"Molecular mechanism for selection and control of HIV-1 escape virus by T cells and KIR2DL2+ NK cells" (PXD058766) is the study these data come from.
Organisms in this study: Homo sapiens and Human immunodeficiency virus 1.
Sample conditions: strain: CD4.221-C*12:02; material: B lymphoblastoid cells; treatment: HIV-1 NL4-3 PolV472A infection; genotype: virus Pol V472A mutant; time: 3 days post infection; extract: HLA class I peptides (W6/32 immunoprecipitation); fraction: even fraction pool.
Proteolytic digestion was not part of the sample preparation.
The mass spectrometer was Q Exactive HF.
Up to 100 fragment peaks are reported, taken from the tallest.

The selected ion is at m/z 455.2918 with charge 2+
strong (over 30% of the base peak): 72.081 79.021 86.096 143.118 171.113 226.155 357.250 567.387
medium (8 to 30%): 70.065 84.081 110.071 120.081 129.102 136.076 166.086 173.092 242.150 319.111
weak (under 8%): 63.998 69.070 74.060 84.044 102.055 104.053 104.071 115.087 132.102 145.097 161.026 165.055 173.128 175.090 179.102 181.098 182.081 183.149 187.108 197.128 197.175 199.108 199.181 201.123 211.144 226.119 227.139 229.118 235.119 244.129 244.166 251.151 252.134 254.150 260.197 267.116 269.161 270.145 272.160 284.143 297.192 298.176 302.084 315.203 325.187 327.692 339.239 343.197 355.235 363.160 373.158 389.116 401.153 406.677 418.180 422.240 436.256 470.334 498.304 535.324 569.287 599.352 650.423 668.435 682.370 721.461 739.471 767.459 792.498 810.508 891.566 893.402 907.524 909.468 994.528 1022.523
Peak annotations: immonium V = 72.081, y3 = 357.250, b2 = 171.113, immonium L/I = 86.096, a2 = 143.118, y5 = 567.387, int. PK = 226.155, immonium P = 70.065, immonium K-NH3 = 84.081, b3 = 242.150, int. AT = 173.092, y7-H2O = 721.461, y6 = 668.435, y7 = 739.471, b4 = 343.197, int. PI-CO = 183.149, y8-H2O = 792.498, immonium T = 74.060, y2 = 260.197, int. AAT = 244.129, b4-H2O = 325.187, int. PI = 211.144, int. AT-CO = 145.097, y8 = 810.508, y6-H2O = 650.423, y1 = 132.102, int. ATP-H2O = 252.134, y4 = 470.334, int. AAT-H2O = 226.119, b6-H2O = 535.324, y3-H2O = 339.239, int. TP = 199.108, int. TP-H2O = 181.098, a4 = 315.203, b5-H2O = 422.240, int. ATP = 270.145
ID: VAATPIPKL
Estimated probability: 99%
PTMs: none | Chemical formula: C43H76N10O11 | Matched intensity: 66% | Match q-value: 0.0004 | Source protein: Dipeptidyl peptidase 1 (CTSC, P53634) | Protein's organism: Homo sapiens | Measured neutral mass: 908.569 Da | Residues whose order the peaks leave open: none